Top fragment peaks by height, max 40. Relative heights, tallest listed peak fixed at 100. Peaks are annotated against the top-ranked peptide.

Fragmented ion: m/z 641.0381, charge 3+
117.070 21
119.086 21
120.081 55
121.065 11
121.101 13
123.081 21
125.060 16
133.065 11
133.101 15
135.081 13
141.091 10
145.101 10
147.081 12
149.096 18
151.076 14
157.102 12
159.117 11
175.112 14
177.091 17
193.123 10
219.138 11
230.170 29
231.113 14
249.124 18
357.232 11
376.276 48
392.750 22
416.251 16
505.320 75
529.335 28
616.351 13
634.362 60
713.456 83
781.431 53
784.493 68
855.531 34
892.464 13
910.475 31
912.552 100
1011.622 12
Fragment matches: b7 = 912.552; b4 = 713.456; y2 = 505.320; b5 = 784.493; y3 = 634.362; Imm-F = 120.081; y4 = 781.431; y1 = 376.276; b6 = 855.531; y5 = 910.475; tag ion = 230.170; b2 = 529.335; b1 = 416.251; y3-18 = 616.351; y5-18 = 892.464; b8 = 1011.622
Likeliest peptide: [TMT6plex]-WLLAAAGVEFEEK[TMT6plex] 0.99
Molecular formula: C85[13C]8H143N17[15N]2O24
Error: +8.4 ppm
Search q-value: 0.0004
Neutral mass: 1920.092 Da
Order taken from the database: L3-A4

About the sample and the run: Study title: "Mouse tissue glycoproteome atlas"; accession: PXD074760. Taxonomy: Mus musculus. Sample details: strain: C57BL/6N; material: small intestine; extract: glycopeptide enriched (ZIC-HILIC); sex: 5 male and 5 female mice plus pooled reference in one TMT set. Proteolysis was carried out with trypsin. The measurements used Orbitrap Exploris 240 as the mass spectrometer and HCD for fragmentation.